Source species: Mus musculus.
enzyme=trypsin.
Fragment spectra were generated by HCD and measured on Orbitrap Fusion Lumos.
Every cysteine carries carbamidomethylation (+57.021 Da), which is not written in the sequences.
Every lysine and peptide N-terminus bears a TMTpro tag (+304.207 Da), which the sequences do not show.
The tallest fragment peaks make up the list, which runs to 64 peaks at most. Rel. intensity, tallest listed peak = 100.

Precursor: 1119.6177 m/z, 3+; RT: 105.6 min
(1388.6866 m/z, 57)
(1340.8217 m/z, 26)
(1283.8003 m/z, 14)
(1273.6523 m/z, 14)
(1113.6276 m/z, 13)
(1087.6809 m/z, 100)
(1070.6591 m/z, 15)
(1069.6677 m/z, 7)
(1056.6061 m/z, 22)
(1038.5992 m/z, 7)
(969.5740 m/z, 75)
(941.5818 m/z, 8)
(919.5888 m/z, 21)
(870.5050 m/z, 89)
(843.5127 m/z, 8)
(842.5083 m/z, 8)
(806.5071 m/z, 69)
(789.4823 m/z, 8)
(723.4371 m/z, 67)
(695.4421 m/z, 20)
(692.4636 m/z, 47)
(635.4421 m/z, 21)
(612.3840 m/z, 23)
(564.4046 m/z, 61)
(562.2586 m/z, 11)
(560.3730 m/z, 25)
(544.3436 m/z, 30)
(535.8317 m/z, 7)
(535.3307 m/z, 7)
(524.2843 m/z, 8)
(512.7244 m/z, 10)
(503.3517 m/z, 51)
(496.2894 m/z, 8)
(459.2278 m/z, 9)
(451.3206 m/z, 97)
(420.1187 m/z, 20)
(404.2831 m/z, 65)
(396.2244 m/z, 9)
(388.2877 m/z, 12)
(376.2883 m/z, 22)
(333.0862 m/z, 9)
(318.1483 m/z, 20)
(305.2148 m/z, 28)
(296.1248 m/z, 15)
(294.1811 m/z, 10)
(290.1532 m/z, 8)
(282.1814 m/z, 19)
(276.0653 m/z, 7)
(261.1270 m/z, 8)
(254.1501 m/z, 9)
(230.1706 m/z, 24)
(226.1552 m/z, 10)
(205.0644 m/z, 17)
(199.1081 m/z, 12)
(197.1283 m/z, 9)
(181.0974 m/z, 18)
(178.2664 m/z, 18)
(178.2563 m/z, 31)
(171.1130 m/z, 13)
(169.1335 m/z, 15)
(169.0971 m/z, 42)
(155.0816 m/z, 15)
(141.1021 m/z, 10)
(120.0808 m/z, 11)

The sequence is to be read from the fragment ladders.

The precursor is at m/z 1119.6177, its charge is 3+, and its neutral mass is 3355.831 Da.

Reading the y ions from the C-terminus, with water plus a proton (19.018) as the start:
y1 451.3206: +432.3028 = K(+304.21)
y2 564.4046: +113.0840 = L/I
y3 635.4421: +71.0375 = A
y4 692.4636: +57.0215 = G
y5 806.5071: +114.0435 = N
y6 919.5888: +113.0817 = L/I
y8 1087.6809: +168.0921 = a gap that could be A + P
y10 1283.8003: +196.1194 = a gap that could be P + V
y11 1340.8217: +57.0214 = G
Interval from the last y ion to the full peptide (MH+): 2016.02 = residues left unassigned

b series, N-terminal end first, starting from the mass of a proton (1.007):
b1 404.2831: +403.2758 = V with the terminal +304.21
b2 503.3517: +99.0686 = V
b3 560.3730: +57.0213 = G
b4 723.4371: +163.0641 = Y
b5 870.5050: +147.0679 = F
b6 969.5740: +99.0690 = V
b7 1056.6061: +87.0321 = S
b8 1113.6276: +57.0215 = G
b9 1273.6523: +160.0247 = C(+57.02)
b10 1388.6866: +115.0343 = D

From b 1388.6866, y 1340.8217 and the neutral mass: 628.34 = residues left unassigned

Result: VVGYFVSGCD<gap 628.34>G<gap 196.1194><gap 168.0921>LNGALK, incomplete where a mass is shown. Each L may be isoleucine.

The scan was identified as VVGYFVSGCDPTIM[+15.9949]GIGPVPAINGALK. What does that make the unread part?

628.34: PTIM[+15.9949]GI, 628.325 by calculation
196.1194: PV, 196.121 by calculation
168.0921: PA, 168.090 by calculation
Peptide mass: 3355.817 Da (calculated).

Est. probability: 0.99
Marked peaks: {"120.08": "immonium F", "141.10": "PA-28 internal", "155.08": "GP internal", "169.10": "PA internal", "169.13": "PV-28 internal", "171.11": "GI internal", "181.10": "PT-18 internal", "197.13": "PV internal", "199.11": "PT internal", "205.06": "M[+15.9949]G internal", "254.15": "GPV internal", "261.13": "IM[+15.9949] internal", "276.07": "CD internal", "282.18": "PAI internal", "294.18": "PVP internal", "305.21": "tag ion", "318.15": "IM[+15.9949]G internal", "333.09": "GCD internal", "376.29": "a1", "396.22": "PAIN internal", "404.28": "b1", "420.12": "SGCD internal", "451.32": "y1", "459.23": "PTIM[+15.9949] internal", "503.35": "b2", "524.28": "PAINGA internal", "535.83": "y8-17^2+", "544.34": "y8^2+", "560.37": "b3", "564.40": "y2", "635.44": "y3", "692.46": "y4", "695.44": "a4", "723.44": "b4", "789.48": "y5-17", "806.51": "y5", "842.51": "a5", "843.51": "a5 13C", "870.51": "b5", "919.59": "y6", "941.58": "a6", "969.57": "b6", "1038.60": "b7-18", "1056.61": "b7", "1070.66": "y8-17", "1087.68": "y8", "1113.63": "b8", "1273.65": "b9", "1283.80": "y10", "1340.82": "y11", "1388.69": "b10"}